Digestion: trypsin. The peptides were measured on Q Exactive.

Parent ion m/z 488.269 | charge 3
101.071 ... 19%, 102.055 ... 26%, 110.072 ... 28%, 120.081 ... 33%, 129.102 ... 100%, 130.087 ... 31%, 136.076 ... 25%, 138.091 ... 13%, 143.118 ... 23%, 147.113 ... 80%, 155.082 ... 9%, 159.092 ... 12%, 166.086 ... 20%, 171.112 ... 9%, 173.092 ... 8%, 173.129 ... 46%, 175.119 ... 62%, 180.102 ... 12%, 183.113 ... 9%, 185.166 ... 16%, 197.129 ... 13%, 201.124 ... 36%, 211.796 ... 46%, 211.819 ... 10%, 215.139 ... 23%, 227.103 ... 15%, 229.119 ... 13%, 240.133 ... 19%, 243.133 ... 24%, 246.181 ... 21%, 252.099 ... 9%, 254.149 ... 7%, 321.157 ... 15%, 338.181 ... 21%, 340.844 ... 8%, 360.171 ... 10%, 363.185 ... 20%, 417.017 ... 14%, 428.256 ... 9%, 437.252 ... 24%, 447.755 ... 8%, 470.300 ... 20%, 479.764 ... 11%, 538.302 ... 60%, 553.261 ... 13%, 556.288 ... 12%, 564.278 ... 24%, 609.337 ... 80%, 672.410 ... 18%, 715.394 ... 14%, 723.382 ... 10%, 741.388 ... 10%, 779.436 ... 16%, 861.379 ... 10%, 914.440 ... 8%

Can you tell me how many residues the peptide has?
Length: 13 residues.

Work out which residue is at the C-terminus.
Arginine, i.e. R.

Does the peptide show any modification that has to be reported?
Modifications to report: none.

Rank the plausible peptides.
EKSPEIGLATVYR
Match confidence: 0.99

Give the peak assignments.
175.119  y1
338.181  y2
437.252  y3
538.302  y4
609.337  y5
779.436  y7
173.092  b3^2+
741.388  b7
321.157  y2-NH3
240.133  b2-H2O
553.261  b5-H2O
102.055  a1
136.076  imm Y

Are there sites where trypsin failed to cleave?
1, namely after K2.